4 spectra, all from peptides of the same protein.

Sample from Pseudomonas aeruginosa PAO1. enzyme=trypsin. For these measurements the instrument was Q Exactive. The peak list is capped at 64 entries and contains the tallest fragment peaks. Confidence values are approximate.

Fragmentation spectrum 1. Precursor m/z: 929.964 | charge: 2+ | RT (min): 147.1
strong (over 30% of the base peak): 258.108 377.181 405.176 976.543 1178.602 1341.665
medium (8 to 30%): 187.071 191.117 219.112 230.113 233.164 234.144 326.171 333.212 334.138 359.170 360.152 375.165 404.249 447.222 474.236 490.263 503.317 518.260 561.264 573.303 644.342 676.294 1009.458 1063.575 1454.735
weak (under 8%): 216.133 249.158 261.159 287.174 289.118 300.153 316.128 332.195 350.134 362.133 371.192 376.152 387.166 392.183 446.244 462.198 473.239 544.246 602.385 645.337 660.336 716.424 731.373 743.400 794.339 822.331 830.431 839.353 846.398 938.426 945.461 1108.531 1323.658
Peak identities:
* 187.071 = b2
* 191.117 = internal AF-CO
* 216.133 = y2-H2O
* 219.112 = internal AF
* 230.113 = a3
* 233.164 = internal FI-CO
* 234.144 = y2
* 258.108 = b3
* 261.159 = internal FI
* 332.195 = internal AFI
* 333.212 = y3
* 334.138 = internal DAF
* 375.165 = internal PYN
* 377.181 = a4
* 387.166 = b4-H2O
* 392.183 = internal IYD
* 404.249 = y4
* 405.176 = b4
* 447.222 = internal DAFI
* 462.198 = internal SPYN
* 474.236 = internal PYNV
* 490.263 = a5
* 503.317 = y5
* 518.260 = b5
* 573.303 = internal PYNVV
* 602.385 = y6
* 644.342 = internal PYNVVA
* 716.424 = y7
* 976.543 = y9
* 1063.575 = y10
* 1178.602 = y11
* 1323.658 = y12-H2O
* 1341.665 = y12
* 1454.735 = y13
Candidate: ADAFIYDSPYNVVAVSK 0.99

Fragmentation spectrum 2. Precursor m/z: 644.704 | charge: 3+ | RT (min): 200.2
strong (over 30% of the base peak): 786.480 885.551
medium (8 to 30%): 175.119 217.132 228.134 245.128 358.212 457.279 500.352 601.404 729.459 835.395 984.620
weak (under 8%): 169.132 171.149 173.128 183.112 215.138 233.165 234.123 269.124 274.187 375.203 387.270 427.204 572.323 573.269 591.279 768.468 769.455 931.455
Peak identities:
* 175.119 = y1
* 215.138 = internal TL
* 217.132 = internal PF-CO
* 228.134 = b2
* 245.128 = internal PF
* 274.187 = y2
* 358.212 = internal PFI
* 375.203 = b3
* 387.270 = y3
* 457.279 = internal PFIV
* 500.352 = y4
* 573.269 = b5-H2O
* 591.279 = b5
* 601.404 = y5
* 729.459 = y6
* 768.468 = y7-H2O
* 769.455 = y7-NH3
* 786.480 = y7
* 835.395 = b7
* 885.551 = y8
* 931.455 = b8-NH3
* 984.620 = y9
Candidate: LNFSEPFIVVGQTLLVR 0.99

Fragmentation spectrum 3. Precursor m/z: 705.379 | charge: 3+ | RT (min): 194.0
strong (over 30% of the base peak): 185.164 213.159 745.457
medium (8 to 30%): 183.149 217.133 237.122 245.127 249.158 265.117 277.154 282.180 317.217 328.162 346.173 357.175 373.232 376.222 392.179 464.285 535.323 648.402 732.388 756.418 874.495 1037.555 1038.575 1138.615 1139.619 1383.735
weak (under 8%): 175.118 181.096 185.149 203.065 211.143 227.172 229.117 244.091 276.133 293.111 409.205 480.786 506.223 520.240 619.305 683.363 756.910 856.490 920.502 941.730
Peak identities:
* 183.149 = internal PL-CO
* 185.164 = a2
* 211.143 = internal PL
* 213.159 = b2
* 217.133 = internal PF-CO
* 229.117 = internal LD
* 237.122 = internal TY-CO
* 244.091 = internal DQ
* 245.127 = internal PF
* 249.158 = internal YL-CO
* 265.117 = internal TY
* 276.133 = internal AFG
* 277.154 = internal YL
* 282.180 = internal PLA
* 293.111 = internal YE
* 317.217 = y3
* 328.162 = internal PFT-H2O
* 346.173 = internal PFT
* 357.175 = internal LDQ
* 373.232 = y7²⁺
* 376.222 = b3
* 392.179 = internal YLD
* 464.285 = y4
* 520.240 = internal YLDQ
* 535.323 = y5
* 648.402 = y6
* 732.388 = b6
* 745.457 = y7
* 856.490 = y8-H2O
* 874.495 = y8
* 1037.555 = y9
* 1138.615 = y10
Candidate: LVYLDQPFTYEPLAFGLK 0.99

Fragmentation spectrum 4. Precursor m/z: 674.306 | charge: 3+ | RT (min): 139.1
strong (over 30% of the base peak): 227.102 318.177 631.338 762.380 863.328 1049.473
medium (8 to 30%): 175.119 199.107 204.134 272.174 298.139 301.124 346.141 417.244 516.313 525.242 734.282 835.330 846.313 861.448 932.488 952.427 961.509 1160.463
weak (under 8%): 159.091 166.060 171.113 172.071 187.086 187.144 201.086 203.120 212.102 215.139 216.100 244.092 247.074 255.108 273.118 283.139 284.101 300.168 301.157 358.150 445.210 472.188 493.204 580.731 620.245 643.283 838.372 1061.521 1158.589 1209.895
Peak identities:
* 171.113 = internal AV
* 172.071 = internal NG
* 199.107 = internal EP-CO
* 201.086 = internal EA
* 204.134 = y2
* 227.102 = internal EP
* 244.092 = internal NE
* 247.074 = internal MD
* 298.139 = internal PEA
* 300.168 = y3-H2O
* 318.177 = y3
* 346.141 = internal VMD
* 358.150 = b3
* 417.244 = y4
* 445.210 = internal VMDV
* 516.313 = y5
* 580.731 = b10²⁺
* 620.245 = b5
* 631.338 = y6
* 734.282 = b6
* 762.380 = y7
* 835.330 = a7
* 861.448 = y8
* 863.328 = b7
* 932.488 = y9
* 1061.521 = y10
* 1158.589 = y11
* 1160.463 = b10
Candidate: YHGFDNEPEAVMDVVNGK 0.99

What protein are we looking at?
Probable binding protein component of ABC transporter (PA5076, Q9HUA7).

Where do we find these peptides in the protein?
LNFSEPFIVVGQTLLVR (111-127), YHGFDNEPEAVMDVVNGK (168-185), ADAFIYDSPYNVVAVSK (186-202), LVYLDQPFTYEPLAFGLK (208-225).

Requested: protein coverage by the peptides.
Sequence coverage: 70/266 residues, 26%.